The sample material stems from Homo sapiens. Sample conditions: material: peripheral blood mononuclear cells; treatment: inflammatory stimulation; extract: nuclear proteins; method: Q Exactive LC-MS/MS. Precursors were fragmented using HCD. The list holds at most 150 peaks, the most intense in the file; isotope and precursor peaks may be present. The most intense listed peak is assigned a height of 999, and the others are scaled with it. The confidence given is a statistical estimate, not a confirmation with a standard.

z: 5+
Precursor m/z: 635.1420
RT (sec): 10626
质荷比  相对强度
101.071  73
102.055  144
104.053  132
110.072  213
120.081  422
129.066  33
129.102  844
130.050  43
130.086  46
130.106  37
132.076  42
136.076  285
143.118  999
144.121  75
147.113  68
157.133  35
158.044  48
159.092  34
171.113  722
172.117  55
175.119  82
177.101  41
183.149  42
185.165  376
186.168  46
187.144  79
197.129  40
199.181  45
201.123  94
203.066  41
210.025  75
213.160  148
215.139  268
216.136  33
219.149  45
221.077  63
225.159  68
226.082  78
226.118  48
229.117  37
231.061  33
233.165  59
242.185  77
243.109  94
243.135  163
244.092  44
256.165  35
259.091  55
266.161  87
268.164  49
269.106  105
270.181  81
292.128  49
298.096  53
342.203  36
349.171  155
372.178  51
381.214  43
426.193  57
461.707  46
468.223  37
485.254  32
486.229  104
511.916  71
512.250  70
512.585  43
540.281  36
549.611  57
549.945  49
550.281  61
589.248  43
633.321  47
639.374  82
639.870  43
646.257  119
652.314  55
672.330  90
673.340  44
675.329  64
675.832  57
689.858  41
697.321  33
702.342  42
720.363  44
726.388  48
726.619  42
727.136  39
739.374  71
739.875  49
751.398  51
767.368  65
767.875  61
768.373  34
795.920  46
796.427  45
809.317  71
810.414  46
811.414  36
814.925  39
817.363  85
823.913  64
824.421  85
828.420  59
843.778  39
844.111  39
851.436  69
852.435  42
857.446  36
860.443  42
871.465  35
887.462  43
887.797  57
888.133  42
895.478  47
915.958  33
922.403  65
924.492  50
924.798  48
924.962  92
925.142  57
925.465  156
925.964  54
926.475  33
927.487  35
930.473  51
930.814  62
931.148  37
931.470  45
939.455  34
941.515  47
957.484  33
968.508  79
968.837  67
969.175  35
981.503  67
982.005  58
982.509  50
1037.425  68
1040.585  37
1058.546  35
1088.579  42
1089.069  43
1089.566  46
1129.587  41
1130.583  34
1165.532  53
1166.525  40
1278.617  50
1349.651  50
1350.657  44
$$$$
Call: VAVLENQNKTLIEELKALKDLYC[Carbamidomethyl]HKSD (confident, 99%)
PTMs: carbamidomethylation on C23 | Chemical formula: C139H231N37O45S | Theoretical neutral mass: 3170.6645 Da | Explained intensity: 43% | Bonds covered: 20 of 26 | Protein: Cyclic AMP-responsive element-binding protein 1 (CREB1, P16220) | Residues: 301-327 | Protein's organism: Homo sapiens | Neutral mass: 3170.674 Da | Order not fixed by the main ion series: V1-A2, N6-K9, T10-L11, S26-D27
Annotation:
y2 +SD 221.077
y3 +K 349.171
y4 +H 486.229
y5 +C[Carbamidomethyl] 646.257
y6 +Y 809.317
y7 +L 922.403
y7(2+) 461.707
y8 +D 1037.425
y9 +K 1165.532
y10 +L 1278.617
y11 +A 1349.651
y11(2+) 675.329
y12(2+) +K 739.374
y13(2+) +L 795.920
y14(2+) +E 860.443
y15(2+) +E 924.962
y16(2+) +I 981.503
y18(2+) +TL 1088.579
y22(3+) 887.462
y23(3+) +E 930.473
b2 +VA 171.113
b3 +V 270.181
y2-H2O 203.066
y4-H2O 468.223
y15-H2O(2+) 915.958
b8-NH3 851.436
a2 143.118
a3 242.185
VLE internal 342.203
IEE internal 372.178
C[Carbamidomethyl]HK internal 426.193
imm(Q) 101.071
imm(E) 102.055
imm(H) 110.072
imm(Y) 136.076
a2 isotope 144.121
b2 isotope 172.117
y11(2+) isotope 675.832
y12(2+) isotope 739.875
y13(2+) isotope 796.427
b8-NH3 isotope 852.435
y22(3+) isotope 887.797
y22(3+) 2nd isotope 888.133
y15(2+) isotope 925.465
y15(2+) 2nd isotope 925.964
y23(3+) isotope 930.814
y23(3+) 2nd isotope 931.148
y16(2+) isotope 982.005
y16(2+) 2nd isotope 982.509
y9 isotope 1166.525
y11 isotope 1350.657